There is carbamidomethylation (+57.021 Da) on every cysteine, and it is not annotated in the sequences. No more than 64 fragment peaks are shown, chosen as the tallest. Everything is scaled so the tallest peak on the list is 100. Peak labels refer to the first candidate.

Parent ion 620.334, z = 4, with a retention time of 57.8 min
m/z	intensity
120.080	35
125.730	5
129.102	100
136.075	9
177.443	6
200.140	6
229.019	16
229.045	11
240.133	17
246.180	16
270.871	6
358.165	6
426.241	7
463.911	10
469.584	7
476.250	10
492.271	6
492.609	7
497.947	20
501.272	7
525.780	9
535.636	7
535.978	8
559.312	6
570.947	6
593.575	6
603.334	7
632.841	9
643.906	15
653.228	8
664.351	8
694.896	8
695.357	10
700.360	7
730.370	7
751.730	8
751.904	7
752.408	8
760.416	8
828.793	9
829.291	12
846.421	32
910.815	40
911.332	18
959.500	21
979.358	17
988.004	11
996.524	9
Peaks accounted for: 246.180 = y2, 603.334 = y5, 846.421 = y7, 959.500 = y8, 476.250 = b8++, 525.780 = b9++, 469.584 = b12+++, 760.416 = b13++, 664.351 = b17+++, 426.241 = b4-H2O, 695.357 = b12-NH3++, 751.904 = b13-NH3++, 752.408 = b13-NH3++ iso1
Proposed sequence: KVSELHQEVKNNLLNEDLEKV (highly likely)
Mods: none
Formula: C107H180N30O37
Theoretical neutral mass: 2477.3126 Da
Cleavages seen: 8 of 20
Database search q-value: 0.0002
Protein match: Protein kinase C and casein kinase substrate in neurons protein 1 (PACSIN1, Q9BY11)
Protein's organism: Homo sapiens
Neutral mass: 2477.307 Da
Order not fixed by the main ion series: K1-E8, K10-N12, N15-E16, L18-E19, K20-V21

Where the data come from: The sample was sourced from Homo sapiens. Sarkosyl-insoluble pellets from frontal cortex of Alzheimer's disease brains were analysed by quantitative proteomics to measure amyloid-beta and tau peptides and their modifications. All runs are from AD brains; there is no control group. Recorded for this sample: material: frontal cortex; clinical group: Alzheimer's disease. Protease for the digest: Lys-N. How were the spectra acquired? On Orbitrap Eclipse, using HCD.